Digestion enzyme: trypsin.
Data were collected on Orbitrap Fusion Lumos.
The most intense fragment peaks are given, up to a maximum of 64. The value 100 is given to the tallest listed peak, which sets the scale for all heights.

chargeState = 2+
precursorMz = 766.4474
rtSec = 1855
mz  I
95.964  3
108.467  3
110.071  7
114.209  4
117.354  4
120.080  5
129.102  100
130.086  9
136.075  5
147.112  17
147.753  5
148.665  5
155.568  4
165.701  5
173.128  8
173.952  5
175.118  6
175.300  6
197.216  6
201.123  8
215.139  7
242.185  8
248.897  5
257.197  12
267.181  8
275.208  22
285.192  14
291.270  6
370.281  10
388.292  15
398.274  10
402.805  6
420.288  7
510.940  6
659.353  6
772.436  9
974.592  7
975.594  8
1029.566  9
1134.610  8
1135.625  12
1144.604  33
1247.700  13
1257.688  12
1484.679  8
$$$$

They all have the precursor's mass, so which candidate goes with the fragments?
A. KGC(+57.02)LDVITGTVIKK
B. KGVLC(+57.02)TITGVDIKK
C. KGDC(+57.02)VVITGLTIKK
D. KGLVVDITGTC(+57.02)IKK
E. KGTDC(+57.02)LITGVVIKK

Answer B: KGVLC(+57.02)TITGVDIKK. Matched b and y ions by option: 5 for A, 13 for B, 5 for C, 7 for D and 5 for E.

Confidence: 99%
Ions assigned: 129.102: y1-H2O; 1144.604: b11; 275.208: y2; 147.112: y1; 388.292: y3; 285.192: b3; 1247.700: y11; 257.197: a3; 1257.688: b12; 370.281: y3-H2O; 398.274: b4; 130.086: y1-NH3; 772.436: b7; 1029.566: b10; 1134.610: y10; 267.181: b3-H2O; 242.185: int IK; 975.594: y9 13C; 215.139: int TI; 974.592: y9; 659.353: b6